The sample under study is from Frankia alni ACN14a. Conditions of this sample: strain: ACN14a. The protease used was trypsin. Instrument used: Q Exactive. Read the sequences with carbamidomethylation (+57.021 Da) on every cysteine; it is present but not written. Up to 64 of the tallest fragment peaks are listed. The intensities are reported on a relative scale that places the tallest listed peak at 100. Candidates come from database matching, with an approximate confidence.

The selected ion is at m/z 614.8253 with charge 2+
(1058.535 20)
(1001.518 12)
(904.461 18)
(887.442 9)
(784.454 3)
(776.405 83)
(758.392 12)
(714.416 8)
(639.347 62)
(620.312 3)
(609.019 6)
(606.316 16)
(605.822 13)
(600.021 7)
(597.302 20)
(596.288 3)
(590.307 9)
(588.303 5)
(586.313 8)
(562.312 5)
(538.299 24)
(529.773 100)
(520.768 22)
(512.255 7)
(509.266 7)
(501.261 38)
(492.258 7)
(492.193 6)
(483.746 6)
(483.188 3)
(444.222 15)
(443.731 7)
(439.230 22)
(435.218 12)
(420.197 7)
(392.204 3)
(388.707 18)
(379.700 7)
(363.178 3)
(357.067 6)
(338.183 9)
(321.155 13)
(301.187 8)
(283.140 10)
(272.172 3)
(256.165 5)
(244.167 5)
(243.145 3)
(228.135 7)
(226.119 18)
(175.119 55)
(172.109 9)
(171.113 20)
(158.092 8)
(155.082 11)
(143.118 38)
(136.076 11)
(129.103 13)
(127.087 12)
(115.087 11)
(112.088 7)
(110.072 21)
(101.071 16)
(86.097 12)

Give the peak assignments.
- y1 +R, 175.119
- y2 +Y, 338.183
- y3 +T, 439.230
- y4 +V, 538.299
- y5 +T, 639.347
- y6 +H, 776.405
- y6^2+, 388.707
- y7 +Q, 904.461
- y8 +P, 1001.518
- y8^2+, 501.261
- y9 +G, 1058.535
- y9^2+, 529.773
- y10^2+ +L, 586.313
- b2 +GL, 171.113
- b3 +G, 228.135
- b6 +PQH, 590.307
- y1-NH3, 158.092
- y2-NH3, 321.155
- y6-H2O, 758.392
- y6-H2O^2+, 379.700
- y7-NH3, 887.442
- y7-H2O^2+, 443.731
- y7-NH3^2+, 444.222
- y8-H2O^2+, 492.258
- y9-H2O^2+, 520.768
- a2, 143.118
- a6, 562.312
- p-H2O^2+, 605.822
- p-NH3^2+, 606.316
- GP-CO internal, 127.087
- GP internal, 155.082
- PQ internal, 226.119
- GPQ internal, 283.140
- PQH internal, 363.178
- GPQH internal, 420.197
- imm(L/I), 86.097
- imm(Q), 101.071
- imm(H), 110.072
- imm(R-NH3), 112.088
- imm(Y), 136.076

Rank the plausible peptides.
GLGPQHTVTYR
Confidence in the match: 0.99

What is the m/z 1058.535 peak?
m/z 1058.535 corresponds to y9, i.e. the last 9 residues (GPQHTVTYR), charge 1+.